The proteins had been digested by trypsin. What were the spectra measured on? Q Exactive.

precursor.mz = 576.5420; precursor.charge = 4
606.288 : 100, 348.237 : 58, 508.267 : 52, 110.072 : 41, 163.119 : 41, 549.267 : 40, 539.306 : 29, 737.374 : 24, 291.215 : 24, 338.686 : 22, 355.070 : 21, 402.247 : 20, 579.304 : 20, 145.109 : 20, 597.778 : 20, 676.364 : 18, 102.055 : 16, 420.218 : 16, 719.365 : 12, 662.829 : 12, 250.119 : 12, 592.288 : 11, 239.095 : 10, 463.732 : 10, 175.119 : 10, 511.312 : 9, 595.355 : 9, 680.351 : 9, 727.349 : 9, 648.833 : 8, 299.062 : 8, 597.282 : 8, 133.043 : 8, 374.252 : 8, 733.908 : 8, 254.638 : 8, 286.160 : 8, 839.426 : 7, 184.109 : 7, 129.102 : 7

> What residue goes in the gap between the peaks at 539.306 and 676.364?
The gap equals 137.058 and corresponds to histidine (H), which has a residue mass of 137.059.

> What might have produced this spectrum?
[+144.1021]-TGVHHYSGNNIELGTAC[+57.0215]GK[+144.1021]
P(correct): 99%

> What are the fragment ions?
102.055 imm. E, 110.072 imm. H, 133.043 imm. C(cam), 145.109 whole tag, 254.638 y3++, 291.215 y1, 338.686 b5++, 348.237 y2, 374.252 a3, 402.247 b3, 420.218 b6++, 463.732 b7++, 508.267 y3, 511.312 a4, 539.306 b4, 549.267 b9++, 579.304 y4, 597.282 b10-H2O++, 597.778 b10-NH3++, 606.288 b10++, 662.829 b11++, 676.364 b5, 680.351 y5, 719.365 y6-H2O, 727.349 b12++, 737.374 y6, 839.426 b6

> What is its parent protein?
Large ribosomal subunit protein eL30 (Rpl30, P62889), residues 69 to 87.